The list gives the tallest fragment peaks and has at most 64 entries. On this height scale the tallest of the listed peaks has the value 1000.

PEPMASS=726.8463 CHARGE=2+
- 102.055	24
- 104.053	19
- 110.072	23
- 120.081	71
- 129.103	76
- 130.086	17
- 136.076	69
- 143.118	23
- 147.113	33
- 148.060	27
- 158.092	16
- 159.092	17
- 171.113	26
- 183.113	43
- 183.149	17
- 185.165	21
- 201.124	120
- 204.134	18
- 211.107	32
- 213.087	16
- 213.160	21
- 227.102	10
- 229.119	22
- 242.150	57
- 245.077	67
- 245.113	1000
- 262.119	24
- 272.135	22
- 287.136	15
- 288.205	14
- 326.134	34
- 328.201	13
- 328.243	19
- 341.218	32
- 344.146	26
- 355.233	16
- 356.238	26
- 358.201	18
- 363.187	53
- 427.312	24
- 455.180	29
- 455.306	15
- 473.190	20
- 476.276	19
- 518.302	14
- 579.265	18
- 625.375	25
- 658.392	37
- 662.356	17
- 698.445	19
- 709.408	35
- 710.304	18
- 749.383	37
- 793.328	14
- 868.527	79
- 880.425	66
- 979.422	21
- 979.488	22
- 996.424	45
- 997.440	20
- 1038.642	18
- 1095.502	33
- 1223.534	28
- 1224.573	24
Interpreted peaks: 148.06: y1 +E | 245.11: y2 +P | 358.20: y3 +I | 171.11: b2 +VA | 579.27: b5 +YNM | 710.30: b6 +M | 996.42: b9 +TGQ | 1095.50: b10 +V | 227.10: y2-H2O | 793.33: b7-H2O | 143.12: a2 | 185.17: internal VI-CO | 213.16: internal VI | 287.14: internal TGQ | 341.22: internal QVI | 102.06: immonium E | 104.05: immonium M | 136.08: immonium Y
Candidate sequences:
  VAYNMMTGQVIPE	99%
Formula: C63H101N15O20S2; Precursor mass error: -0.6 ppm; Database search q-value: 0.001; Measured neutral mass: 1451.678 Da

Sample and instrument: Species sampled: Nematostella vectensis. Eggs dejellied with cysteine; lysis in 8 M urea/ammonium bicarbonate, DTT/iodoacetamide, trypsin digestion, C18 StageTip desalting; nanoUHPLC 180-min gradient on 50 cm PepMap C18, Q Exactive Plus, data-dependent top-15 HCD. Digestion: trypsin. Acquired with HCD fragmentation.